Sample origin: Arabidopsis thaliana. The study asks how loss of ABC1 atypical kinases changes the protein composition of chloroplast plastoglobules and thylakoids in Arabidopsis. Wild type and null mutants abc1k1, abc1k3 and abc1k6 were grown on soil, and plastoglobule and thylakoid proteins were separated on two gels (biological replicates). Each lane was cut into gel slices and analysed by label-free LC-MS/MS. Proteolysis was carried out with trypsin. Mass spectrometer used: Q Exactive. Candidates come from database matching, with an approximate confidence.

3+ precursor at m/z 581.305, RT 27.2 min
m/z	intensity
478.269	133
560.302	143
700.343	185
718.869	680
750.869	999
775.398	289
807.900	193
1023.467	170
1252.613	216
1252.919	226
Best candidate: KITFYQDRPDIM(+15.99)AK (0.90)
Modified residues: oxidation on M12
Theoretical neutral mass: 1740.8869 Da
Backbone bonds with an ion: 4 of 13
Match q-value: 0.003
Measured neutral mass: 1740.893 Da
Residues whose order the peaks leave open: K1-I2, Y5-D10, I11-K14
Peaks accounted for:
750.869 → y12^2+
1252.613 → y10
700.343 → y11^2+
478.269 → y4